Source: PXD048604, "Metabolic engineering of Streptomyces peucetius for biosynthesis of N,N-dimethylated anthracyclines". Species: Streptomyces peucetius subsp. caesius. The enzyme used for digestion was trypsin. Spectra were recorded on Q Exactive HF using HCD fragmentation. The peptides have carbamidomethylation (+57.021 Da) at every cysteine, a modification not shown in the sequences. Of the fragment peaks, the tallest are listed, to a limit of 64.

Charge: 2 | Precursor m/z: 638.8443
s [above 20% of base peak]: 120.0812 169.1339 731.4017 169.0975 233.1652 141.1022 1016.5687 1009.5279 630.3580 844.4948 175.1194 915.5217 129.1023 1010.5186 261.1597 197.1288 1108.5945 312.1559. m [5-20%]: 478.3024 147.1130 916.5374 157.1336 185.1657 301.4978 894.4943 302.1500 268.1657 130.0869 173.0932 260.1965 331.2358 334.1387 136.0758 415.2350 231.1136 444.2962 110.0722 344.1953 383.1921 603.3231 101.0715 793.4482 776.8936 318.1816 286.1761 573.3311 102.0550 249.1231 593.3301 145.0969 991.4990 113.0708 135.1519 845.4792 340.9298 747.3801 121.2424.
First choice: APVDTSIDFALK [99%]
Chemical formula: C58H93N13O19; Error: +2.3 ppm; Matched intensity: 41%; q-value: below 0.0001
Peak assignments: imm. F at 120.0812 | y1-18 at 129.1023 | y1-17 at 130.0869 | a2 at 141.1022 | y1 at 147.1130 | b2 at 169.0975 | y2 at 260.1965 | b3 at 268.1657 | int PVD at 312.1559 | y3 at 331.2358 | int DFA at 334.1387 | b4 at 383.1921 | y4 at 478.3024 | y5 at 593.3301 | y11(2+) at 603.3231 | y7 at 793.4482 | y8 at 894.4943 | y9-18 at 991.4990 | y9 at 1009.5279 | y10 at 1108.5945
Likely co-fragmented peptide: IFTALTGEVAVR (2+, m/z 638.87): y1 at 175.1194 | b2 at 261.1597 | y4 at 444.2962 | y6 at 630.3580 | y7 at 731.4017 | y8 at 844.4948 | y9 at 915.5217 | y10 at 1016.5687